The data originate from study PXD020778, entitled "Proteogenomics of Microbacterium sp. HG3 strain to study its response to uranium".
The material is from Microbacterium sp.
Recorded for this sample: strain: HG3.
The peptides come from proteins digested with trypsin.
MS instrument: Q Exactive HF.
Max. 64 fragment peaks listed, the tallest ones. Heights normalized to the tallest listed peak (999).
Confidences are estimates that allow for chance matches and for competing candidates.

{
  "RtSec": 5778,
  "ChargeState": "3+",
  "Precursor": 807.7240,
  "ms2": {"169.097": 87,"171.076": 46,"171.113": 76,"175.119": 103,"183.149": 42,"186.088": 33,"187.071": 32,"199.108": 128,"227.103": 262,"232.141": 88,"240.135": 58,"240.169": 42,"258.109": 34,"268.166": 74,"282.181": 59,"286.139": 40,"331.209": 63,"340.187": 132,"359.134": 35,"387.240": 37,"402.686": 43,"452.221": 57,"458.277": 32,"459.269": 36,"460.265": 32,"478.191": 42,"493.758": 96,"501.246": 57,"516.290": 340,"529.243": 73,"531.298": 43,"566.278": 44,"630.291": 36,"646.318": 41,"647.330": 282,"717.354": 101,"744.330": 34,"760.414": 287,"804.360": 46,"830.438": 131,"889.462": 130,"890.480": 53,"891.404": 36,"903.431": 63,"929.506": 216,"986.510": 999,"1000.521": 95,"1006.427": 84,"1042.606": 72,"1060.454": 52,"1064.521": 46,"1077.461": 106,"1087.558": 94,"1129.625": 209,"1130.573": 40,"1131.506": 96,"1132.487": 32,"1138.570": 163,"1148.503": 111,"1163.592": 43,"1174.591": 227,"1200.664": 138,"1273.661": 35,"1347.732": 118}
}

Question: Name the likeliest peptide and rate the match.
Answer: VADGWTNFDAAVSTPELMGQVGR (confidence 0.99)

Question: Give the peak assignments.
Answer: y1 = 175.119, y2 = 232.141, y3 = 331.209, y4 = 459.269, y5 = 516.290, y6 = 647.330, y7 = 760.414, y8 = 889.462, y9 = 986.510, y9(2+) = 493.758, y10 = 1087.558, y11 = 1174.591, y12 = 1273.661, b2 = 171.113, b3 = 286.139, b5 = 529.243, b6 = 630.291, b7 = 744.330, b8 = 891.404, b9 = 1006.427, b10 = 1077.461, b11 = 1148.503, a5 = 501.246, int. GQ = 186.088, int. AD = 187.071, int. TP = 199.108, int. PE = 227.103, int. DAA = 258.109, int. PEL = 340.187, int. DGW = 359.134, int. TNFD = 478.191

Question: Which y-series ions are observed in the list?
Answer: y1, y2, y3, y4, y5, y6, y7, y8, y9, y10, y11 and y12.

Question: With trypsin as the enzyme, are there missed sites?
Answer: There are none.